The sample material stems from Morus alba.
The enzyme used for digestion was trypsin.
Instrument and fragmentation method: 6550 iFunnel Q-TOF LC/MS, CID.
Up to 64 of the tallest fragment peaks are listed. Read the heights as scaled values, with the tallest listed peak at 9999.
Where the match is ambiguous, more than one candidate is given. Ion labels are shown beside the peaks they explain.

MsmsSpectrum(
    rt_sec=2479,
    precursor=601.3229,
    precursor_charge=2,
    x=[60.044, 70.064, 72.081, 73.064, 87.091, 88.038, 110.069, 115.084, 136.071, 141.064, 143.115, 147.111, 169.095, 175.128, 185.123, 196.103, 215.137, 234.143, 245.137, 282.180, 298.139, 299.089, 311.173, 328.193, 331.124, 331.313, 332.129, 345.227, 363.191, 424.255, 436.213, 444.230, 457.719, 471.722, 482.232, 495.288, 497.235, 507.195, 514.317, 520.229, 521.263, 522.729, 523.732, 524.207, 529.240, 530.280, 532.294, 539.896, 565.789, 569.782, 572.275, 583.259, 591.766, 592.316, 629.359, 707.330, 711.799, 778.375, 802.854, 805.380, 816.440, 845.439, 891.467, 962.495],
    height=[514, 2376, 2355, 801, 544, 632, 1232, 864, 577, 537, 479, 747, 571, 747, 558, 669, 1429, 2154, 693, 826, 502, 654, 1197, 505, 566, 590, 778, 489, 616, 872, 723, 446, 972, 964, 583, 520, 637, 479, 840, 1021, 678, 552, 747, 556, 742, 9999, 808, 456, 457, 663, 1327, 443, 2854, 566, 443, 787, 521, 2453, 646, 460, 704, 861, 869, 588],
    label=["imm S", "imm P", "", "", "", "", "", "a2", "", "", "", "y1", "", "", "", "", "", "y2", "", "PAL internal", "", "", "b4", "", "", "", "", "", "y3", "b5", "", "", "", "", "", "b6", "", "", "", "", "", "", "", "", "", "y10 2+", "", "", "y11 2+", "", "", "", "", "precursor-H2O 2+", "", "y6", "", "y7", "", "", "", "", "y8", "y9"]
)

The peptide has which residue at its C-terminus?
K, that is, lysine.

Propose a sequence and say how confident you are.
- AAPALAAC[Carbamidomethyl]IESK [good]

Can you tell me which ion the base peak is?
Ion y10 2+ is the peak at m/z 530.280: the last 10 residues (PALAACIESK), charge 2+.

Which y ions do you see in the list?
y1, y2, y3, y6, y7, y8, y9, y10 and y11.